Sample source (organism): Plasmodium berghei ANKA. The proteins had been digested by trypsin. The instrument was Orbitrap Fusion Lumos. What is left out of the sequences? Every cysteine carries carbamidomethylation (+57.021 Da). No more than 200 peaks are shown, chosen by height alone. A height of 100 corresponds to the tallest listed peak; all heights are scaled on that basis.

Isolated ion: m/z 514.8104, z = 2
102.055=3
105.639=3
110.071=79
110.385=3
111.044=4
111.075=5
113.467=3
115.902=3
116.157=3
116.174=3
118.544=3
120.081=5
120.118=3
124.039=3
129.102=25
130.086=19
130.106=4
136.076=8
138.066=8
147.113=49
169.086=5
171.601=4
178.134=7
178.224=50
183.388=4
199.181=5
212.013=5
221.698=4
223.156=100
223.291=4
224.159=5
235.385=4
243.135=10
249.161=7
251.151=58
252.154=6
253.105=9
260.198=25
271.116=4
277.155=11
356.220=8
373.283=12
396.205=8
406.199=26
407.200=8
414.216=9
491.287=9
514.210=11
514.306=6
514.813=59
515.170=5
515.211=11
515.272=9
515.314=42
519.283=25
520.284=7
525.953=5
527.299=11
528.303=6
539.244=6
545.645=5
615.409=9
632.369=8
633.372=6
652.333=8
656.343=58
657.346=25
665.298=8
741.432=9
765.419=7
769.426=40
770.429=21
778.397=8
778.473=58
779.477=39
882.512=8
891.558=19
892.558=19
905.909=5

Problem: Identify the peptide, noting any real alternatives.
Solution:
1) HIYLEILK, probability 99%

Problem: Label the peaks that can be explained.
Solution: imm. E at 102.055 | imm. H at 110.071 | imm. H M+1 at 111.075 | y1-18 at 129.102 | y1-17 at 130.086 | y1-18 M+1 at 130.106 | imm. Y at 136.076 | y1 at 147.113 | a2 at 223.156 | a2 M+1 at 224.159 | int(LE) at 243.135 | int(IY-28) at 249.161 | b2 at 251.151 | b2 M+1 at 252.154 | y2 at 260.198 | int(IY) at 277.155 | int(LEI) at 356.220 | y3 at 373.283 | b3-18 at 396.205 | int(YLE) at 406.199 | int(YLE) M+1 at 407.200 | b3 at 414.216 | precursor^2 at 514.813 | int(IYLE) at 519.283 | int(IYLE) M+1 at 520.284 | b4 at 527.299 | b4 M+1 at 528.303 | y5 at 615.409 | b5 at 656.343 | b5 M+1 at 657.346 | a6 at 741.432 | b6 at 769.426 | b6 M+1 at 770.429 | y6 at 778.473 | y6 M+1 at 779.477 | b7 at 882.512 | y7 at 891.558 | y7 M+1 at 892.558
Likely also present: NNHADLILLDNYK (3+), giving y4 at 539.244 | y5 at 652.333 | b6 at 665.298 | y6 at 765.419